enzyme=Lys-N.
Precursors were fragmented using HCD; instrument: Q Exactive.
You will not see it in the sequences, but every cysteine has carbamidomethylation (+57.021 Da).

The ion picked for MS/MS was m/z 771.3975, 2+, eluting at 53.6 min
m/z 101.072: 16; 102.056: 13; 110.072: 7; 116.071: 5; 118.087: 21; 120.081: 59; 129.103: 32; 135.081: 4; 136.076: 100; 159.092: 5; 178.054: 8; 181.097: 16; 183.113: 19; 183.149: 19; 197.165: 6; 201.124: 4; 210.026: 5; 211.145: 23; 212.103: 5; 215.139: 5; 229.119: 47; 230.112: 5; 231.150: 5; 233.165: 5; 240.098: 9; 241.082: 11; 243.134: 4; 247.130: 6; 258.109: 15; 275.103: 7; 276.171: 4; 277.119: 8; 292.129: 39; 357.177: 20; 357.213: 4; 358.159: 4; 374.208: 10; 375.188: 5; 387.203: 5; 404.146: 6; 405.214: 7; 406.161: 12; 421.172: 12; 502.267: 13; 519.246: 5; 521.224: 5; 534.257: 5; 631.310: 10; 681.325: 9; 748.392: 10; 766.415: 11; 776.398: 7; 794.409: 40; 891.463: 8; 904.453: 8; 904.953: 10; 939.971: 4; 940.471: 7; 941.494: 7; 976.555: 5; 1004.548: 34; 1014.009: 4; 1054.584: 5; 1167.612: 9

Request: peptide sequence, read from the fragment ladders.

Precursor record: m/z 771.3975 | charge 2+ | neutral mass 1540.780 Da.

y ladder (C-terminus first), start = water + proton (19.018):
y1 118.087: +99.069 = V
y2 247.130: +129.043 = E
y3 375.188: +128.058 = Q
y(n) 748.392: +373.204 = an unread stretch
From: last y ion; to: whole peptide (MH+); difference: 793.40 = an unread stretch

Here is the b series, read from the N-terminus and starting from a proton (1.007):
b2 276.171: +275.164 = a gap, perhaps F + K
b3 405.214: +129.043 = E
b4 534.257: +129.043 = E
b5 681.325: +147.068 = F
b6 794.409: +113.084 = L/I
b7 891.463: +97.054 = P
b8 1004.548: +113.085 = L/I
b9 1167.612: +163.064 = Y
MH+ less water exceeds the last b ion by 356.17, corresponding to an unread stretch

Sequence with mass gaps: (275.164 Da)EEFLPLYQEV. Each L may be isoleucine.

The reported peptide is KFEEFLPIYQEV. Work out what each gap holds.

The gap of 275.164 is KF, calculated 275.163.
Peptide mass: 1540.781 Da (calculated).

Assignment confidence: firm, 99%
Peak identities: {"imm. Y": 136.076, "imm. F": 120.081, "y2-H2O+": 229.119, "b6+": 794.409, "internal-YQ": 292.129, "b8+": 1004.548, "internal-LP": 211.145, "y1+": 118.087, "y3-H2O+": 357.177, "internal-LP-CO": 183.149, "imm. Q": 101.072, "internal-QE": 258.109, "internal-PIYQ": 502.267, "imm. E": 102.056, "internal-YQE": 421.172, "internal-FEE": 406.161, "a6+": 766.415, "y6+": 748.392, "internal-PIY": 374.208, "internal-PIYQE": 631.310, "b5+": 681.325, "b9+": 1167.612, "internal-QE-H2O": 240.098, "b7+": 891.463, "internal-FE": 277.119, "b6-H2O+": 776.398, "b3+": 405.214, "y2+": 247.130, "y3+": 375.188, "internal-QE-CO": 230.112, "a8+": 976.555, "b4+": 534.257, "internal-EEFL": 519.246, "y4-NH3+": 521.224, "b3-H2O+": 387.203, "b2+": 276.171, "y3-NH3+": 358.159}